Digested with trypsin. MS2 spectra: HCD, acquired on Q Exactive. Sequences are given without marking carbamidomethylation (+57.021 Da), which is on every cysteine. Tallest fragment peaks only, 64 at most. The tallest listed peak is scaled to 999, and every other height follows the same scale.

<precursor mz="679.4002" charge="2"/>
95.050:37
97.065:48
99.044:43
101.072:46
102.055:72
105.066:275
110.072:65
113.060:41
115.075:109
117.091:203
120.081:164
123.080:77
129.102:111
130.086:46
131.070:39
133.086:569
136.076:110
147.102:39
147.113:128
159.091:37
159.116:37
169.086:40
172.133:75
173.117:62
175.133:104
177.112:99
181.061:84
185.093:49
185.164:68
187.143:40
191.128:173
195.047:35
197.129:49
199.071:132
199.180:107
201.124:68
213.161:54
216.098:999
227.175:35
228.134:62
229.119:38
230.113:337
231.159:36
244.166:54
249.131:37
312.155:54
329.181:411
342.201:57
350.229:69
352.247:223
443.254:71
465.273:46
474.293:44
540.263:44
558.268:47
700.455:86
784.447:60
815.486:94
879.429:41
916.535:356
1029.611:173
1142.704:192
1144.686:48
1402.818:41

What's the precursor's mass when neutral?
1356.786 Da, calculated as (m/z − 1.00728) × 2.

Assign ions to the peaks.
y(1) (147.113); y(4) (474.293); y(6) (700.455); y(7) (815.486); y(8) (916.535); y(9) (1029.611); y(10) (1142.704); b(2) (216.098); b(3) (329.181); y(1)-H2O (129.102); y(1)-NH3 (130.086); b(2)-NH3 (199.071); b(3)-NH3 (312.155); internal DII (342.201); imm Q (101.072)

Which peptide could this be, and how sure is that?
SQLITDIIDIVK - almost certain, 99%

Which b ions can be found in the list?
b2 and b3.

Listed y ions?
y1, y4, y6, y7, y8, y9 and y10.